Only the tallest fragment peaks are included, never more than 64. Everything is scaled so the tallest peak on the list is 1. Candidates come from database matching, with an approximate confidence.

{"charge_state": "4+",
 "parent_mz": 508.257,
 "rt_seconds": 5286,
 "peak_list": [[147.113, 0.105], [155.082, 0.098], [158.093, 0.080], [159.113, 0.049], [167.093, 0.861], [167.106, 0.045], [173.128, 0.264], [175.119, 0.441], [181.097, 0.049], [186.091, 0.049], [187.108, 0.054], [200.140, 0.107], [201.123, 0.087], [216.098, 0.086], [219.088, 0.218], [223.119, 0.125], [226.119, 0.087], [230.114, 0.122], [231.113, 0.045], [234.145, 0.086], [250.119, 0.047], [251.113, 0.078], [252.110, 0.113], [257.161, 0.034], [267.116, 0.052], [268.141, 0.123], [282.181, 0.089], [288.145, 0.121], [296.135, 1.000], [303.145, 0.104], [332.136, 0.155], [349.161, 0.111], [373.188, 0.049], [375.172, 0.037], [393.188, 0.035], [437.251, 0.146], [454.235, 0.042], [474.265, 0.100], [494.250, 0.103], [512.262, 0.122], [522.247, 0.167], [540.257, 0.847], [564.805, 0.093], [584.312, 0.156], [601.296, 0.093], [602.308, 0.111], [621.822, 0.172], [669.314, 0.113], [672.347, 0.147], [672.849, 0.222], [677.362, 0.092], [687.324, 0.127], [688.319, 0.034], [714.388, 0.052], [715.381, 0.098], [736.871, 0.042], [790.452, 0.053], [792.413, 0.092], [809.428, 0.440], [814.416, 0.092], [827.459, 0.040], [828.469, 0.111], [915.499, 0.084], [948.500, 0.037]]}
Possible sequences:
#1 [+57.0215]-HTPFFTNYRPQFYVR	0.65
#2 H[+57.0215]TPFFTNYRPQFYVR	0.10
These differ only in where the modification sits.
Observed mass: 2028.999 Da
Annotated peaks, assuming the first: 175.12 [y_1], 437.25 [y_3], 809.43 [y_6], 564.81 [y_8++], 621.82 [y_9++], 672.35 [y_10++], 296.14 [b_2], 393.19 [b_3], 540.26 [b_4], 687.32 [b_5], 158.09 [y_1-NH3], 257.16 [y_2-NH3], 948.50 [y_7-NH3], 736.87 [y_11-H2O++], 522.25 [b_4-H2O], 669.31 [b_5-H2O], 167.09 [a_1], 268.14 [a_2], 512.26 [a_4], 216.10 [int. TN], 226.12 [int. PQ], 373.19 [int. PQF], 672.85 [y_10++ iso1]

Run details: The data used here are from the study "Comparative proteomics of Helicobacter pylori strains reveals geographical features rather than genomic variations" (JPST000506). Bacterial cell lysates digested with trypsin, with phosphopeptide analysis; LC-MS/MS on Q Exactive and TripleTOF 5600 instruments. Conditions of this sample: organism: Helicobacter pylori. The proteins were cleaved with trypsin.